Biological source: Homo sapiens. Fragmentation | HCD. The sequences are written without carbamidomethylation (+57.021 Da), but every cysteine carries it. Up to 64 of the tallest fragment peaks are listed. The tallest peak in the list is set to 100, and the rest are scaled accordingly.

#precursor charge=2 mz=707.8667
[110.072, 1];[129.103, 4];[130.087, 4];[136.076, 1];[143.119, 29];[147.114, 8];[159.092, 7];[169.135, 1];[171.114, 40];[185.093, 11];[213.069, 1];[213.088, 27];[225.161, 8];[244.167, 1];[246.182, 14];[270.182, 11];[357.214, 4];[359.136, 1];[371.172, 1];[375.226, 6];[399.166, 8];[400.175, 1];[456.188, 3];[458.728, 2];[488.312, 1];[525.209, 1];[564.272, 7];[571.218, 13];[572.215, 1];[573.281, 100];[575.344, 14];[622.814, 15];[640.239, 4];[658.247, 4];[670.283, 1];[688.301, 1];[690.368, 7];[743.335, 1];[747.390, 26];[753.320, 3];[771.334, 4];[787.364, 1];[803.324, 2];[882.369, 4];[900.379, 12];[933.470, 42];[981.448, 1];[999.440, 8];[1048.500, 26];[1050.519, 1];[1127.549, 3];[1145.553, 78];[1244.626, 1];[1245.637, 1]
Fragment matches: {"y1-H2O": 129.103, "y1-NH3": 130.087, "a2": 143.119, "y1": 147.114, "immonium W": 159.092, "b2": 171.114, "internal-PD-CO": 185.093, "internal-PD": 213.088, "y2": 246.182, "b3": 270.182, "y3-H2O": 357.214, "internal-DWG": 359.136, "y3": 375.226, "internal-PDW": 399.166, "internal-PDWG": 456.188, "y8-NH3^2+": 458.728, "y4": 488.312, "y10-H2O^2+": 564.272, "internal-PDWGD": 571.218, "y10^2+": 573.281, "y5": 575.344, "y11^2+": 622.814, "internal-PDWGDS": 658.247, "y6": 690.368, "y7": 747.390, "y8": 933.470, "y9": 1048.500, "y10-H2O": 1127.549, "y10": 1145.553, "y11": 1244.626, "y11 M+1": 1245.637}
Peptide: GIVPDWGDSIEVK, near certain
Calculated monoisotopic mass: 1413.7140 Da | Error: +3.4 ppm | Share of listed intensity explained: 89% | Backbone bonds with an ion: 11 of 12 | From protein: Methionine aminopeptidase 1D, mitochondrial (METAP1D, Q6UB28) | Neutral mass: 1413.719 Da | Order not shown by the fragments: G1-I2